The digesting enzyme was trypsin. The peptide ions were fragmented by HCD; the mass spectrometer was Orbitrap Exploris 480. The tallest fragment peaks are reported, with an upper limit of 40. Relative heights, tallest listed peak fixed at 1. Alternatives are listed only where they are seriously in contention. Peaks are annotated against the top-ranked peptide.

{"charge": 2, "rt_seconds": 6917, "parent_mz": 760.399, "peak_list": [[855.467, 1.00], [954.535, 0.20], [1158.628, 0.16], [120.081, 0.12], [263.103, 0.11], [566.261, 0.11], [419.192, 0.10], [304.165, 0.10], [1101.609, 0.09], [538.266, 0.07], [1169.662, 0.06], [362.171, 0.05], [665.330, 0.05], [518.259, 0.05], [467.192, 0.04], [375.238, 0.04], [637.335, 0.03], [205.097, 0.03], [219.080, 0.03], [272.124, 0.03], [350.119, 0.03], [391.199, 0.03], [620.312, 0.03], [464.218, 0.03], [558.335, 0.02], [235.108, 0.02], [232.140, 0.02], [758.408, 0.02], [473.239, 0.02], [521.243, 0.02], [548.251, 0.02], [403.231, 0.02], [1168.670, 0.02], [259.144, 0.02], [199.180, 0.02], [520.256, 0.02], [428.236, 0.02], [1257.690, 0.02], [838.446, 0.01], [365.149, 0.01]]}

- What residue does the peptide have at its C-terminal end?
  It is arginine (R).

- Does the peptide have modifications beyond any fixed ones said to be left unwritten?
  No reportable modification.

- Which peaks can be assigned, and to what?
  232.140 -> y2 | 558.335 -> y5 | 758.408 -> y7 | 855.467 -> y8 | 428.236 -> y8 2+ | 954.535 -> y9 | 1101.609 -> y10 | 1158.628 -> y11 | 1257.690 -> y12 | 263.103 -> b2 | 362.171 -> b3 | 419.192 -> b4 | 566.261 -> b5 | 665.330 -> b6 | 838.446 -> y8-NH3 | 548.251 -> b5-H2O | 235.108 -> a2 | 391.199 -> a4 | 538.266 -> a5 | 637.335 -> a6 | 205.097 -> int(GF) | 272.124 -> int(DVG) | 304.165 -> int(VGF) | 403.231 -> int(VGFV) | 120.081 -> imm. F

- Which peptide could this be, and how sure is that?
  FDVGFVPAENLVGR (almost certain)

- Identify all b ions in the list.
  b2, b3, b4, b5 and b6.